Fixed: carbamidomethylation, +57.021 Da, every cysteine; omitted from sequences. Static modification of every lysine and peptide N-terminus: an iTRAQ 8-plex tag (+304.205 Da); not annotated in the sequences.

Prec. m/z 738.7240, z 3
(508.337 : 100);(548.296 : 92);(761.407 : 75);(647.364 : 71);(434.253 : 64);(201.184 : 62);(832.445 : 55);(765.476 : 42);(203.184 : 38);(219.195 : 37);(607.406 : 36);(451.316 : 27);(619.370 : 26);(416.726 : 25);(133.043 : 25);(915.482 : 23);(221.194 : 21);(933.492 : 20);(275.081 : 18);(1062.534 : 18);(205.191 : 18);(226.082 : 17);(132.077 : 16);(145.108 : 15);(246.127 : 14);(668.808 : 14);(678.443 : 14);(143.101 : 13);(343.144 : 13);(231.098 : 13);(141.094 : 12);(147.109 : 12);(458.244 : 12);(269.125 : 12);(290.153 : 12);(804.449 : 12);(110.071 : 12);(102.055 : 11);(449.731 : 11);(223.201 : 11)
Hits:
- ENVNATENCISAVGK, probability 0.99
Modifications: only the fixed ones | Molecular formula: C78[13C]14H156N26[15N]2O32S | Calculated monoisotopic mass: 2213.1572 Da | Error: -3.2 ppm | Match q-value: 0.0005 | Residues the ladder does not order: N8-I10
Annotation:
E immonium: 102.055
C(cam) immonium: 133.043
int TE: 231.098
int NC: 275.081
b1: 434.253
y1: 451.316
y2: 508.337
b2: 548.296
y3: 607.406
a3: 619.370
b3: 647.364
y4: 678.443
b4: 761.407
y5: 765.476
a5: 804.449
b5: 832.445
b6-H2O: 915.482
b6: 933.492
b7: 1062.534

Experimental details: Taxon: Rattus rattus. Sample conditions: material: INS-1E insulinoma cells; strain: INS-1E. Proteins were subjected to digestion with trypsin. Run on LTQ Orbitrap Velos, fragmented with HCD.